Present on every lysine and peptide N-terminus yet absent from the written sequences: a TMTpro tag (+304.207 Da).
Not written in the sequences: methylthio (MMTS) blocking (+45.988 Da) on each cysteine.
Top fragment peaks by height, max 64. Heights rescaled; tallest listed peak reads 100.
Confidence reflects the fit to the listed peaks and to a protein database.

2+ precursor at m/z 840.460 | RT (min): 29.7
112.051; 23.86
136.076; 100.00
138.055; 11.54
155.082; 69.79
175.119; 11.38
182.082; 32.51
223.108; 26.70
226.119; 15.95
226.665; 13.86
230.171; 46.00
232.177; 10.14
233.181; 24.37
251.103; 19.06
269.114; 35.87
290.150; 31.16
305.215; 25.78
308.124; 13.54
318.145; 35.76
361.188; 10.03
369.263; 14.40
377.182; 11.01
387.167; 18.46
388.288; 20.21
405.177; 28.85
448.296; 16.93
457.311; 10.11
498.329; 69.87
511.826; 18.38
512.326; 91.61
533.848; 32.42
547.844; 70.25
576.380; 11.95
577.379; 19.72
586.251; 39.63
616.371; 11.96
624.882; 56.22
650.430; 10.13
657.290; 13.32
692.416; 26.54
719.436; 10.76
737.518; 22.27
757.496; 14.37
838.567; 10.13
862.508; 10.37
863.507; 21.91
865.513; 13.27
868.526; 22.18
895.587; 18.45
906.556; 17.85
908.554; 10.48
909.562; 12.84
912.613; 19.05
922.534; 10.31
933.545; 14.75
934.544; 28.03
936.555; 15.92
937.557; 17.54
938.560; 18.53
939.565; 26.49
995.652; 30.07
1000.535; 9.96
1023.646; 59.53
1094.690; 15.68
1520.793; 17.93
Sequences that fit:
  KTGQAPGYSY 99%
Monoisotopic mass: 1678.9176 Da; Explained intensity: 40%; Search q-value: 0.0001; Protein match: Cytochrome c (CYCS, P99999); Residues: 40-49; Taxon: Homo sapiens; Precursor neutral mass: 1678.905 Da
Explained peaks: imm(Y) (136.076) | y1 (182.082) | APG internal (226.119) | y2-H2O (251.103) | y2 (269.114) | intact tag (305.215) | GYS internal (308.124) | PGY internal (318.145) | PGYS internal (405.177) | b5++ (547.844) | y5 (586.251) | b7-NH3++ (616.371) | b7++ (624.882) | y6 (657.290) | b1 (737.518) | b2 (838.567) | b3 (895.587) | a4 (995.652) | b4 (1023.646) | b5 (1094.690)

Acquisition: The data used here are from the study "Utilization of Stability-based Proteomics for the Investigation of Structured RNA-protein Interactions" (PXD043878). The sample was sourced from Homo sapiens. Experimental condition: strain: LNCaP; material: nuclear lysate. The protease used was trypsin. Precursors were fragmented using HCD; instrument: Orbitrap Exploris 480.